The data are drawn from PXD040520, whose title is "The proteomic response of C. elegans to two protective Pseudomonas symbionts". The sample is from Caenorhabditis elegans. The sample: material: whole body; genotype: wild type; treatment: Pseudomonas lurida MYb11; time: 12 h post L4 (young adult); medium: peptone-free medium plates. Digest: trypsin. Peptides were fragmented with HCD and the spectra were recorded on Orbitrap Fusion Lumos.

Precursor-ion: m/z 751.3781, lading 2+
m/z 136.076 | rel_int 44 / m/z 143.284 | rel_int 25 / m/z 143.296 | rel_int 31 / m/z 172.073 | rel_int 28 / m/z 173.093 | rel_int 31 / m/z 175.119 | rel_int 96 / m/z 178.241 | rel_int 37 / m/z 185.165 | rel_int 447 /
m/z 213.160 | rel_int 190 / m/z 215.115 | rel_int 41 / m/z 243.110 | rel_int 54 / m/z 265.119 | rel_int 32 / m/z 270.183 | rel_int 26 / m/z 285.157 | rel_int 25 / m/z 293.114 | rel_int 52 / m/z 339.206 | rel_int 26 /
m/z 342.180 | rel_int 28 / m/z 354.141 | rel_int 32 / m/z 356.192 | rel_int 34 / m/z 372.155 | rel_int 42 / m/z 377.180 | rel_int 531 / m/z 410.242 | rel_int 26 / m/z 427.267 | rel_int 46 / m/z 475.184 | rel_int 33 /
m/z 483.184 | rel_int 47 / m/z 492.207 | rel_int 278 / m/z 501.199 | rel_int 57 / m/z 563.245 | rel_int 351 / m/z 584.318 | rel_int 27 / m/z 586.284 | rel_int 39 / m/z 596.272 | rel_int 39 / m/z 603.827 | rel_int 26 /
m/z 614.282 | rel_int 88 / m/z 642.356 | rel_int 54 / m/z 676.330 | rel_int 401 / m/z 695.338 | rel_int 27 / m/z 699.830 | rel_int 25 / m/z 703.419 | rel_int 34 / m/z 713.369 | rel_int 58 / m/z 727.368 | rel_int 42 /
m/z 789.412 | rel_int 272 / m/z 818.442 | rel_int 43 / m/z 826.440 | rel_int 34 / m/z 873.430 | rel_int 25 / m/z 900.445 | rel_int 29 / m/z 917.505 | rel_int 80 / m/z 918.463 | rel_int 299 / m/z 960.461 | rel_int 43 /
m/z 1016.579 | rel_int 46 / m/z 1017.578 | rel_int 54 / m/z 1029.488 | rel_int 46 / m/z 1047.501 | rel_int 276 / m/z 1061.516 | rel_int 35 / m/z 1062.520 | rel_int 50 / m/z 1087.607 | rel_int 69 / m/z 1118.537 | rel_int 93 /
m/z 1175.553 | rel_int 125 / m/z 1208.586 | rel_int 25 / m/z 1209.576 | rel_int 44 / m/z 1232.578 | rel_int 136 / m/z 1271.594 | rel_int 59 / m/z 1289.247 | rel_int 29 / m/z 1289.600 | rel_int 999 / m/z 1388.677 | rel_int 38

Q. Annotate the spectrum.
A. 175.12 [y1 +R], 377.18 [y3 +SD], 492.21 [y4 +N[Deamidated]], 563.25 [y5 +A], 676.33 [y6 +I], 789.41 [y7 +I], 918.46 [y8 +E], 1047.50 [y9 +E], 1118.54 [y10 +A], 1175.55 [y11 +G], 1232.58 [y12 +G], 1289.60 [y13 +G], 1388.68 [y14 +V], 213.16 [b2 +LV], 270.18 [b3 +G], 826.44 [b9], 475.18 [y4-NH3], 900.45 [y8-H2O], 1029.49 [y9-H2O], 1271.59 [y13-H2O], 695.34 [b8-H2O], 185.17 [a2], 172.07 [GGG internal], 243.11 [GGGA internal]

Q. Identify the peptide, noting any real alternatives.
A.
- LVGGGAEEIIAN[Deamidated]SDR: confident, 99%

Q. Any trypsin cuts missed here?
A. Count: 0.